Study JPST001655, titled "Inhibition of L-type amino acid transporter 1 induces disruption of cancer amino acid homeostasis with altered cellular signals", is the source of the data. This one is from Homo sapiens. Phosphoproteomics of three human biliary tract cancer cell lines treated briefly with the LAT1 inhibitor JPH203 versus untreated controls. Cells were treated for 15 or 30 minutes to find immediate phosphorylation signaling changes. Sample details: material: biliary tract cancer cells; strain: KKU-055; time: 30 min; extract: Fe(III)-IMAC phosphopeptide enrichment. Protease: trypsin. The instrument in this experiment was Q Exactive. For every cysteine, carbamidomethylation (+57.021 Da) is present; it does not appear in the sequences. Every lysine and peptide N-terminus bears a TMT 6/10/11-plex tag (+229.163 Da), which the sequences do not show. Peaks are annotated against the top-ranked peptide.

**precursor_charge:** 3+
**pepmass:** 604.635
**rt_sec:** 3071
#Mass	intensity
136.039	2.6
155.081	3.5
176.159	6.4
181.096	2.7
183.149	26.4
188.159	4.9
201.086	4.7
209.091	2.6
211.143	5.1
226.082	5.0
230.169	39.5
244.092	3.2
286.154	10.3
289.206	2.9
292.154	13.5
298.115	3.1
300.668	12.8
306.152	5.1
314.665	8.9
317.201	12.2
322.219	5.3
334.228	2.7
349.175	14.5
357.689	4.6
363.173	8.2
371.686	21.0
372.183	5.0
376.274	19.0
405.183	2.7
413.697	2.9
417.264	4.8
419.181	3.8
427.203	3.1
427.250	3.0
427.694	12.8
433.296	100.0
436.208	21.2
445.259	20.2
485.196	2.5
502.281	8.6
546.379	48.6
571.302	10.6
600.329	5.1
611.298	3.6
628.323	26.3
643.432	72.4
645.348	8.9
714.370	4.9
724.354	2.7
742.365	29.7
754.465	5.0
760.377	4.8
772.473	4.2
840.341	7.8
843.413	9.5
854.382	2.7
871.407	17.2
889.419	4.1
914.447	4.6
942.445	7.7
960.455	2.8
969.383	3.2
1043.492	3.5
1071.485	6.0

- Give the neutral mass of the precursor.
  Computed: 1810.883 Da. Method: (m/z − 1.00728) × 3.

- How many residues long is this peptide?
  Number of residues: 13.

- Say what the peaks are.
  183.15,internal-PL-28
201.09,internal-EA
211.14,internal-PL
226.08,internal-NE-18
230.17,whole tag
244.09,internal-NE
289.21,a_1
317.20,b_1
322.22,y_4(2+)
376.27,y_1
417.26,a_2
427.25,b_2-18
433.30,y_2
445.26,b_2
502.28,b_3
546.38,y_3
571.30,b_4-98
628.32,b_5-98
643.43,y_4
742.37,b_6-98
754.47,y_5-18
772.47,y_5
840.34,b_6
871.41,b_7-98
942.45,b_8-98
969.38,b_7
1071.49,b_9-98

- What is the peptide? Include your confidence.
  SQGS[Phospho]GNEAEPLGK [confident]

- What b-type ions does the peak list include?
  b1, b2, b3, b6 and b7.